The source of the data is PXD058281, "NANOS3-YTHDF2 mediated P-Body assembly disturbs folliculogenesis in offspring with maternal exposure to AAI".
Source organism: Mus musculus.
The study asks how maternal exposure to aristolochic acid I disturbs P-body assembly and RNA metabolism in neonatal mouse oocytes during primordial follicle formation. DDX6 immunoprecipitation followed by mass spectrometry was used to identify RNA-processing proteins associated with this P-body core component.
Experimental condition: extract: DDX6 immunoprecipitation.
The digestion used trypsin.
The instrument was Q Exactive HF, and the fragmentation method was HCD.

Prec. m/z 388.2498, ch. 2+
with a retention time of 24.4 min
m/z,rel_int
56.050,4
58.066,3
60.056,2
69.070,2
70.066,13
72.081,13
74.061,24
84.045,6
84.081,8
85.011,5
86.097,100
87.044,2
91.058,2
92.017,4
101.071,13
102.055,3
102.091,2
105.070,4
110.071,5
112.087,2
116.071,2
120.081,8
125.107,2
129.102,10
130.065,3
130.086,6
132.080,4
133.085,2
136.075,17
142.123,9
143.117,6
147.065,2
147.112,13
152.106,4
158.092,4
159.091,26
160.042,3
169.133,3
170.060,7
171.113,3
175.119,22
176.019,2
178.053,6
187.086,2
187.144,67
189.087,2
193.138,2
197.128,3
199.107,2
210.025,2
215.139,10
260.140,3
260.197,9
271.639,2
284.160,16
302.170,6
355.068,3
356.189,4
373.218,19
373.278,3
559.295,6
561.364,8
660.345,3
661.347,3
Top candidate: TLSILTK 0.15; or TLSLLTK 0.15; or TISILTK 0.15
Explained peaks (first sequence): {"a1": 74.061, "Imm-K-NH3": 84.081, "Imm-L/I": 86.097, "y1-H2O": 129.102, "y1-NH3": 130.086, "y1": 147.112, "a2": 187.144, "b2-H2O": 197.128, "b2": 215.139, "b3-H2O": 284.160, "b3": 302.170, "y5": 561.364}